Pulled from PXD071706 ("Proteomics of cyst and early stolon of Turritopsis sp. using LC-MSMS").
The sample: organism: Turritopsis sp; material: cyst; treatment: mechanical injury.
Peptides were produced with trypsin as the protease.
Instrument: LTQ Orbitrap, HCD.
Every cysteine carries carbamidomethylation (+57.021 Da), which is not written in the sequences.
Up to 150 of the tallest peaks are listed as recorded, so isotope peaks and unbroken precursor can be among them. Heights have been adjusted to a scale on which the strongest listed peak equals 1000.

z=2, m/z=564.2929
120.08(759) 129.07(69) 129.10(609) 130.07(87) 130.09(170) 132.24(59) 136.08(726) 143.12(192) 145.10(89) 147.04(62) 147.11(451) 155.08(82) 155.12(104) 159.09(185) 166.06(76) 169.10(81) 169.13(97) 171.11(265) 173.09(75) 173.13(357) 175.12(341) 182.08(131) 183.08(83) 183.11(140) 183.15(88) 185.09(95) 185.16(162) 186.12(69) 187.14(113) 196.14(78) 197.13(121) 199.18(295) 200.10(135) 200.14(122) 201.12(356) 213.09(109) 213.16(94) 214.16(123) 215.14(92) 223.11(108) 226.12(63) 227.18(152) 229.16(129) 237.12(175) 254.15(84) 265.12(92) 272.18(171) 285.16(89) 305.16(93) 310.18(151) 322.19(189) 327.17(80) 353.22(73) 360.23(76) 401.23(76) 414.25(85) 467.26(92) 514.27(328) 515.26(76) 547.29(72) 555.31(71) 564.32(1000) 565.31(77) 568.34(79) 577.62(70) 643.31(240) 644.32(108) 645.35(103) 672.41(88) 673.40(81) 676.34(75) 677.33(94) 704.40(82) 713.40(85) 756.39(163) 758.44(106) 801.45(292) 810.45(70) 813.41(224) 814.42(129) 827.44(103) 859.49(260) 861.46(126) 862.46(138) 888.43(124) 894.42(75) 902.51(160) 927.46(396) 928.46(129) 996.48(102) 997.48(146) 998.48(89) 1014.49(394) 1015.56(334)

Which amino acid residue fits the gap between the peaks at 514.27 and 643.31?
The peaks are 129.04 apart, matching glutamate (E) with residue mass 129.04.

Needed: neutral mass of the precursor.
With 1.00728 as the proton mass, (m/z − 1.00728) × 2 = 1126.571 Da.

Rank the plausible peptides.
  LSNGLEGFYK, 0.99

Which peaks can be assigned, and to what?
y1+ (147.11); y2+ (310.18); y4+ (514.27); y5+ (643.31); y6+ (756.39); y7+ (813.41); y8+ (927.46); y9+ (1014.49); b2+ (201.12); y1-H2O+ (129.10); y1-NH3+ (130.09); y9-H2O+ (996.48); b2-H2O+ (183.11); b5-H2O+ (467.26); a2+ (173.13); int(NGL) (285.16); immonium F (120.08); immonium Y (136.08); y5+ iso1 (644.32); y7+ iso1 (814.42); y8+ iso1 (928.46)

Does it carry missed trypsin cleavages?
No, none.